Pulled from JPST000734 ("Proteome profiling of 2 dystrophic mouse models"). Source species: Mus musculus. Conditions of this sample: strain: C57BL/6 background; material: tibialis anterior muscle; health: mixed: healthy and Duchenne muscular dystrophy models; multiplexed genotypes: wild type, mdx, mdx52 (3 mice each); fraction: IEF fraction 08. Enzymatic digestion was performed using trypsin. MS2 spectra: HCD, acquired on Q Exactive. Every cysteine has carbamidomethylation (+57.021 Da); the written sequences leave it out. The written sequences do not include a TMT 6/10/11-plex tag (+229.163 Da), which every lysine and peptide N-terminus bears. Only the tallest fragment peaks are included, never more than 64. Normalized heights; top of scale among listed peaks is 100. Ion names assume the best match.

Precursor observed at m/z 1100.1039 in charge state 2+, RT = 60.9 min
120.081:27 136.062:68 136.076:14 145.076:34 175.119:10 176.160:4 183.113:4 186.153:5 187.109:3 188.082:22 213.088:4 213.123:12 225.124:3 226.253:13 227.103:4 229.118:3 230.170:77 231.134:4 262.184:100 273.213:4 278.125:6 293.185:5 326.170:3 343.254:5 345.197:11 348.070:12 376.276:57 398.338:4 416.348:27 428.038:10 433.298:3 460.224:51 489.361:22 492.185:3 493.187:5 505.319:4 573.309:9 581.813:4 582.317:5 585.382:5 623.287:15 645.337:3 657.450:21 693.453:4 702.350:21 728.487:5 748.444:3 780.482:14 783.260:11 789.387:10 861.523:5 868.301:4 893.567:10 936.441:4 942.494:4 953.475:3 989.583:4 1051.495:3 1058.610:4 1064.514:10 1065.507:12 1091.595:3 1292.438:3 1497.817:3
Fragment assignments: y1 (376.276), y2 (489.361), y4 (693.453), y5 (780.482), y6 (893.567), b1 (345.197), b2 (460.224), b3 (573.309), b4 (702.350), b5 (789.387), b7 (1064.514), precursor-NH3^2 (1091.595), imm. F (120.081), cleaved tag (230.170), b7 M+1 (1065.507)
First choice: DDLESFQLEISGFLK, probability 99%
Modifications: only the fixed ones | Molecular formula: C95[13C]8H161N19[15N]2O31 | Calculated mass: 2198.1876 Da | Mass error: +2.5 ppm | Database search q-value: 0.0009 | Protein: Protein FAM98B (Fam98b, Q80VD1) | Location: 75-89